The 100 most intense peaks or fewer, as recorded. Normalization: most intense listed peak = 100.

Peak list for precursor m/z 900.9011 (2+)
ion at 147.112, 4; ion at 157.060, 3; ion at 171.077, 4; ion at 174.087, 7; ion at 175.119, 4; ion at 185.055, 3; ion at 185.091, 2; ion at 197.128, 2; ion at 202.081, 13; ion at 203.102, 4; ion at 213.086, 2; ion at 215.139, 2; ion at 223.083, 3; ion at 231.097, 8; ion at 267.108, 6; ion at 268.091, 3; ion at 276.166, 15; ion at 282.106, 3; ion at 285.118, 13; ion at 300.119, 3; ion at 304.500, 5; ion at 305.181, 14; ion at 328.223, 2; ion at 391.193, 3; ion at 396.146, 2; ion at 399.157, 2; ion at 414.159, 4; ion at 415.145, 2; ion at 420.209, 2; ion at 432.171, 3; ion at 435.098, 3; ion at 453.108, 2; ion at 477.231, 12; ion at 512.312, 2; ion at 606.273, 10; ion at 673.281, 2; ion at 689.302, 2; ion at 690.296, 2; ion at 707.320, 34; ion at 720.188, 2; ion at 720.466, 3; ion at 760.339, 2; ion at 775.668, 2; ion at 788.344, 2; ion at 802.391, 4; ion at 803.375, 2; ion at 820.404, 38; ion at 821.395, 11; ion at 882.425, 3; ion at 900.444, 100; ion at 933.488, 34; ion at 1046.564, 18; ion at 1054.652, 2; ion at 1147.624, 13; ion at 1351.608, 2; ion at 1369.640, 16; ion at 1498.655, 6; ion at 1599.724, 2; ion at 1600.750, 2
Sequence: NSTEC(+119.00)TLILTEGDSAK, 0.90
Mods: cysteinylation on C5 | Molecular formula: C71H121N19O31S2 | Precursor mass error: -2.3 ppm | Cleavages seen: 13 of 15 | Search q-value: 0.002 | Taxon: Homo sapiens | Order not fixed by the main ion series: N1-S2, S14-A15
Peak identities:
147.112	y1+
174.087	a2+
185.055	b2-NH3+
197.128	internal TL-H2O
202.081	b2+
203.102	internal TE-CO
213.086	internal TE-H2O
215.139	internal TL
231.097	internal TE
285.118	b3-H2O+
305.181	y3+
328.223	internal TLI
414.159	b4-H2O+
415.145	b4-NH3+
420.209	y4+
432.171	b4+
435.098	internal TEC(+119.00)-H2O
453.108	internal TEC(+119.00)
477.231	y5+
606.273	y6+
689.302	y7-H2O+
690.296	y7-NH3+
707.320	y7+
802.391	y8-H2O+
803.375	y8-NH3+
820.404	y8+
933.488	y9+
1046.564	y10+
1147.624	y11+
1351.608	y12-H2O+
1369.640	y12+
1498.655	y13+
1599.724	y14+

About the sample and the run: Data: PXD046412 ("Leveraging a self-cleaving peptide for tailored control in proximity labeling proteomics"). Material from Homo sapiens was analysed. Experimental condition: material: cells; extract: streptavidin pull-down of biotinylated proteins. Proteolysis was carried out with trypsin. MS used: Q Exactive HF. These are deconvoluted peaks, so an ion of higher charge, the precursor included, can appear at its 1+ m/z.